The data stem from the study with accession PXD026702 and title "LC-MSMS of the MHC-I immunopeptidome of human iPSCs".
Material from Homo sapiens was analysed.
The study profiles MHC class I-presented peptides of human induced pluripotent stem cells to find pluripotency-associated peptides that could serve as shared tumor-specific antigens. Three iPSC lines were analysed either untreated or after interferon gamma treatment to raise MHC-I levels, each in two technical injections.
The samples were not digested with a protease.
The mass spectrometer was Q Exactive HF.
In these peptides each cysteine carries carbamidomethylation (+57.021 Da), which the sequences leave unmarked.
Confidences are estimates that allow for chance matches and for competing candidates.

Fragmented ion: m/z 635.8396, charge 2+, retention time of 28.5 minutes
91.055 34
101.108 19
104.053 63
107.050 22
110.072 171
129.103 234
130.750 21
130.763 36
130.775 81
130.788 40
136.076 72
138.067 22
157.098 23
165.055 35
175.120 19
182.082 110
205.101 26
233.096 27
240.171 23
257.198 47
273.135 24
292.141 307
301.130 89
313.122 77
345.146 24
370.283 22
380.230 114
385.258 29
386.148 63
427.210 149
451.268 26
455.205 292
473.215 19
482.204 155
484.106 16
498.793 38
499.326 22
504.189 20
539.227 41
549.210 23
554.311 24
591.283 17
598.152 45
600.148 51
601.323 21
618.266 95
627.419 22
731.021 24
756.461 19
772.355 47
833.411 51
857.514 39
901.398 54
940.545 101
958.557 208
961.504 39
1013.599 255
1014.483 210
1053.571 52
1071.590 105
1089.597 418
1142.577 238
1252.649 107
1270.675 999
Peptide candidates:
1) KKLEKETTMY (99%)
Modifications: none; Elemental formula: C56H95N13O18S; Matched intensity: 49%; From protein: Alpha-taxilin (TXLNA, P40222); Protein positions: 423-432; Stretches of unproven order: none
Peaks accounted for:
  101.108 a1
  104.053 immonium M
  136.076 immonium Y
  182.082 y1
  240.171 b2-NH3
  257.198 b2
  313.122 y2
  370.283 b3
  499.326 b4
  627.419 b5
  756.461 b6
  772.355 y6
  857.514 b7
  901.398 y7
  940.545 b8-H2O
  958.557 b8
  1014.483 y8
  1071.590 b9-H2O
  1089.597 b9
  1142.577 y9
  1270.675 prec